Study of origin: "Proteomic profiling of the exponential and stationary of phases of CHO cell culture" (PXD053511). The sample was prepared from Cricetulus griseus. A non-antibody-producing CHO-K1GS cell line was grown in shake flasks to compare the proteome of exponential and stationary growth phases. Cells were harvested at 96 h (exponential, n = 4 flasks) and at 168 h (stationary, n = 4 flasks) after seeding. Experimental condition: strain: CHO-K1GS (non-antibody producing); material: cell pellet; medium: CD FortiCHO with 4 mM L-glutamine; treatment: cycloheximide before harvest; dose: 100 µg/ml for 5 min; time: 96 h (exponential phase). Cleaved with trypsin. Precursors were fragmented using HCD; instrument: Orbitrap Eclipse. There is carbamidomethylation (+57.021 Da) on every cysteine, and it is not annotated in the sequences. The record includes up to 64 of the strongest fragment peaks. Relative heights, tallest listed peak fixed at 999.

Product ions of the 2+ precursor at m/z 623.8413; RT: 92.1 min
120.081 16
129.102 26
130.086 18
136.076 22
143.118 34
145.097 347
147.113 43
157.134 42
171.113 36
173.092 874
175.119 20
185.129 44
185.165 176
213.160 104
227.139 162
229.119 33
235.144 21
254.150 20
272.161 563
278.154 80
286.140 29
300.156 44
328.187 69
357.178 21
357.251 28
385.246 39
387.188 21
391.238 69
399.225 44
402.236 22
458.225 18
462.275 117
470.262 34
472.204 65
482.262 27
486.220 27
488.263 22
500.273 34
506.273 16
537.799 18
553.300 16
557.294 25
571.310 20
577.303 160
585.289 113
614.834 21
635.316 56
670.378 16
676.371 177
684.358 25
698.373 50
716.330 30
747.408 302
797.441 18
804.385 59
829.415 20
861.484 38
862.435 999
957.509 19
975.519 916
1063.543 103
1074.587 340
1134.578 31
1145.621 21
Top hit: TAVLDAVDALMK (99%)
Monoisotopic mass: 1245.6639 Da
Precursor mass error: +3.3 ppm
Share of listed intensity explained: 86%
Backbone bonds with an ion: 11 of 11
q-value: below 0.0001
Neutral mass: 1245.668 Da
Fragment ions: 129.102 (y1-H2O); 130.086 (y1-NH3); 143.118 (internal AV-CO); 145.097 (a2); 147.113 (y1); 157.134 (internal AL-CO); 171.113 (internal AV); 173.092 (b2); 185.129 (internal AL); 185.165 (internal VL-CO); 213.160 (internal VL); 229.119 (internal LD); 254.150 (b3-H2O); 272.161 (b3); 278.154 (y2); 286.140 (internal DAV); 300.156 (internal LDA); 328.187 (internal VLD); 357.178 (internal AVDA); 357.251 (a4); 385.246 (b4); 391.238 (y3); 399.225 (internal AVLD); 462.275 (y4); 482.262 (b5-H2O); 488.263 (y9^2+); 500.273 (b5); 537.799 (y10^2+); 553.300 (b6-H2O); 571.310 (b6); 577.303 (y5); 614.834 (prec-H2O^2+); 670.378 (b7); 676.371 (y6); 747.408 (y7); 862.435 (y8); 957.509 (y9-H2O); 975.519 (y9); 1074.587 (y10); 1145.621 (y11)